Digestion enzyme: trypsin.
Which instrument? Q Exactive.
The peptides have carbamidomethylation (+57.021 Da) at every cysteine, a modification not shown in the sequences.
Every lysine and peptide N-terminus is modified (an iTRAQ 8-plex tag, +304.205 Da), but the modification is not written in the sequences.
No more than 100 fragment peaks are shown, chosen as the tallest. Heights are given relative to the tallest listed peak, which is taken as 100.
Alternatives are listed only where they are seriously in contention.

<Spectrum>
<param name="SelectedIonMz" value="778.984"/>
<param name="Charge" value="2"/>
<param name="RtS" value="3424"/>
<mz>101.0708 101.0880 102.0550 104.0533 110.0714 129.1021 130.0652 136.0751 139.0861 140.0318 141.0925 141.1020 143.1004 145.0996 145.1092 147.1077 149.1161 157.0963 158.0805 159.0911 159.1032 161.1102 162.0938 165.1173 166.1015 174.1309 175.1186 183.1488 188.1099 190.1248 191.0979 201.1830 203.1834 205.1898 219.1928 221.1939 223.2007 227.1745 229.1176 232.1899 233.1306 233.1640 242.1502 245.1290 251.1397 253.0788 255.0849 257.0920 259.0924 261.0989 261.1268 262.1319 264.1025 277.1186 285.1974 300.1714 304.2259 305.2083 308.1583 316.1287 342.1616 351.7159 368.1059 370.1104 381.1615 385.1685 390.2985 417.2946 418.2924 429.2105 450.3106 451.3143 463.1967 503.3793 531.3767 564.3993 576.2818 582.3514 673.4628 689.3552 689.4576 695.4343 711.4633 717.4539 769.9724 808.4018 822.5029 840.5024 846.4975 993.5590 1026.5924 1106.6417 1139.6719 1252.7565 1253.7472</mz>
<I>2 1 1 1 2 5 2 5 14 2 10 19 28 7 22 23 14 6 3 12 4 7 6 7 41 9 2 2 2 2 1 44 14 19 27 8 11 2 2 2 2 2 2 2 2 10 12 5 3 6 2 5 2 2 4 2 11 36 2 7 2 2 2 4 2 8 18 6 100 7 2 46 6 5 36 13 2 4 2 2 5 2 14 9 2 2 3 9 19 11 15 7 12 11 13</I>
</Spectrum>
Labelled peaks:
y1	451.3143
y2	564.3993
y3	711.4633
y4	840.5024
y5	1026.5924
y6	1139.6719
b1	418.2924
b2	531.3767
b3	717.4539
b4	846.4975
b5	993.5590
b6	1106.6417
a1	390.2985
a2	503.3793
a3	689.4576
p-H2O^2	769.9724
IWQ[+0.9840] internal	429.2105
WQ[+0.9840]F internal	463.1967
imm W	159.0911
cleaved tag	305.2083
Likeliest peptide: IIWQ[+0.9840]FIK
P(correct): 0.99
Formula: C63[13C]14H121N15[15N]2O16 | Order not fixed by the main ion series: none